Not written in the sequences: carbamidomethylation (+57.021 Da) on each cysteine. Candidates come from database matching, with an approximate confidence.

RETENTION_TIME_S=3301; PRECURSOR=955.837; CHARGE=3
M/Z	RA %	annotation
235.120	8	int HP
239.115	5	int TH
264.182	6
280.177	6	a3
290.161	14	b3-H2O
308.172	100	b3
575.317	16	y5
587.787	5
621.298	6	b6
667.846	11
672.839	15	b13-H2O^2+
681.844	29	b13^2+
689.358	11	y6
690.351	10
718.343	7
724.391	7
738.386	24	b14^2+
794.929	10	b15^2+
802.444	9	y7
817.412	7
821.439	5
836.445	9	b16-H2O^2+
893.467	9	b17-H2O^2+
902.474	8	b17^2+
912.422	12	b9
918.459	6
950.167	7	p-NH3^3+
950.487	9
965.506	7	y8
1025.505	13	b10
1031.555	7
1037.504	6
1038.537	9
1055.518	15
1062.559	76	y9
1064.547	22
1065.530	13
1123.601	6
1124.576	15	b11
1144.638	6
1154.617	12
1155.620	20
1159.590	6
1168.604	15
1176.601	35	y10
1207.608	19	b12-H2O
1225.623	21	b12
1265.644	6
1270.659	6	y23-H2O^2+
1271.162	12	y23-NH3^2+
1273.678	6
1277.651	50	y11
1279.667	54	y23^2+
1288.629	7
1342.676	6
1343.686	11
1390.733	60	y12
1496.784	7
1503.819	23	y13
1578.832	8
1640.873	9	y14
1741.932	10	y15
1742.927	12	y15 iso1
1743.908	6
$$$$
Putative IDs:
1) LGHPSEYGALVTHILTNPYLNGETIR - 99%
Mods: none
Calculated monoisotopic mass: 2864.4821 Da
Explained intensity: 73%
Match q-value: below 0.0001
Protein match: 3-hydroxyacyl-CoA dehydrogenase type II (Short-chain type dehydrogenase/reductase) (FRAAL3518, Q0RJZ9)
Organism: Frankia alni

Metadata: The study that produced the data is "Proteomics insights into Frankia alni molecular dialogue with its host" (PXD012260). The origin of the sample is Frankia alni ACN14a. Recorded for this sample: strain: ACN14a. Proteins were digested with trypsin. Run on Q Exactive.